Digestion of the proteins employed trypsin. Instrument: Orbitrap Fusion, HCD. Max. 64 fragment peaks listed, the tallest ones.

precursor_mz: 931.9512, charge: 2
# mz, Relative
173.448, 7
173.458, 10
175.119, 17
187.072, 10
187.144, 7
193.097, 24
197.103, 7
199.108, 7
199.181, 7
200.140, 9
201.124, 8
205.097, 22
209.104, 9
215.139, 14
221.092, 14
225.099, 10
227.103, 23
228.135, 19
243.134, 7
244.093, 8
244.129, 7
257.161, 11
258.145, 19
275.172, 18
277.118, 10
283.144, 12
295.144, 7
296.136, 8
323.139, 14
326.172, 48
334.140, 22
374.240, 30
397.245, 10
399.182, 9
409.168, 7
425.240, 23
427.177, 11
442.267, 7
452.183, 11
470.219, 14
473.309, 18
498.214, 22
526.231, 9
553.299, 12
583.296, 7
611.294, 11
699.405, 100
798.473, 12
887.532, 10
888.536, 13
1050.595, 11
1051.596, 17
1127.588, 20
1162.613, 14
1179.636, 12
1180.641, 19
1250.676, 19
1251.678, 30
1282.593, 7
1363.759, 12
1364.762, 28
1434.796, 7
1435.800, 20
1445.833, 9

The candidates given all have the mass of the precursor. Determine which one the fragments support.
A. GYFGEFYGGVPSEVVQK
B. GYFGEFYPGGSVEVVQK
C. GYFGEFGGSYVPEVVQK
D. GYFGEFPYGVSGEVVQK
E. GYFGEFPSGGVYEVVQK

Select C (GYFGEFGGSYVPEVVQK). Compare the matched b and y ions: 5 for A, 5 for B, 8 for C, 5 for D and 5 for E.

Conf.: 0.99
Marked peaks: 275.17 y(2) +QK, 374.24 y(3) +V, 473.31 y(4) +V, 699.41 y(6) +PE, 798.47 y(7) +V, 553.30 y(10)(2+) +GSY, 1162.61 y(11) +G, 221.09 b(2) +GY, 257.16 y(2)-H2O, 258.15 y(2)-NH3, 193.10 a(2), 326.17 int(VPE), 334.14 int(FGE), 425.24 int(VPEV)
Probably mixed in: AMSHALAEYGATLVLASR [z=2] - 175.12 y(1), 427.18 b(4), 498.21 b(5), 611.29 b(6), 887.53 y(9), 1050.60 y(10), 1179.64 y(11), 1250.68 y(12), 1363.76 y(13), 1434.80 y(14)